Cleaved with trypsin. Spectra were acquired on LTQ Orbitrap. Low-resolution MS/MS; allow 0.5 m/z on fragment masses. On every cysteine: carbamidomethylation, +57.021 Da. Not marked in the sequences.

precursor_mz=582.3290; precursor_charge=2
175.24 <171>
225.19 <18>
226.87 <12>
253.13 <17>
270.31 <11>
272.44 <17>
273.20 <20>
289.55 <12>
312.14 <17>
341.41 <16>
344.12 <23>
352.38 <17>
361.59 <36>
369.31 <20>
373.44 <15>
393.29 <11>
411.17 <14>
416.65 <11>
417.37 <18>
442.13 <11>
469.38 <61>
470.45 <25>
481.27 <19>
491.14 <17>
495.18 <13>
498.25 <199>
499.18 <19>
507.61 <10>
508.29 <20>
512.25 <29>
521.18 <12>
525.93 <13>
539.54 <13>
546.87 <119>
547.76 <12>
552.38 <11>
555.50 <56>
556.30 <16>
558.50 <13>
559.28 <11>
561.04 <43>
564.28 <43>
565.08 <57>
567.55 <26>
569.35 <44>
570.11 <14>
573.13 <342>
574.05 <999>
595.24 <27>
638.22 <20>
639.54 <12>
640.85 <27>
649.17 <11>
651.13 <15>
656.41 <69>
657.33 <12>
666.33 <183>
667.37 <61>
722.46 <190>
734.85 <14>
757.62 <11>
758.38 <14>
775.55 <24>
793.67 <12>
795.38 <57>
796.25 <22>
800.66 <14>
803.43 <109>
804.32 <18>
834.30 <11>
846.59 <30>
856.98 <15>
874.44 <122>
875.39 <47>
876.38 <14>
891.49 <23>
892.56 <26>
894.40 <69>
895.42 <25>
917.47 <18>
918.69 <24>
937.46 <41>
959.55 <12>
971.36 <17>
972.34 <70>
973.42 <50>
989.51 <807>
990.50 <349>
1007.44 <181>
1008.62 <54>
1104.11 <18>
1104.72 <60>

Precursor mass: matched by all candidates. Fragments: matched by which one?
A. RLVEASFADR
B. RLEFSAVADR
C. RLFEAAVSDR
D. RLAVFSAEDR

A, i.e. RLVEASFADR. Matching the b and y ions to the spectrum gives 17 for A, 10 for B, 9 for C and 10 for D.

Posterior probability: 99%
Identified fragments:
y1	175.24
y5	595.24
y6	666.33
y7	795.38
y8	894.40
y9	1007.44
b4	498.25
b5	569.35
b6	656.41
b7	803.43
b8	874.44
b9	989.51
y3-NH3	344.12
a7	775.55
parent-H2O^2	573.13
b4 iso1	499.18
b6 iso1	657.33
y6 iso1	667.37
y7 iso1	796.25
b7 iso1	804.32
b8 iso1	875.39
y8 iso1	895.42
b9 iso1	990.50
y9 iso1	1008.62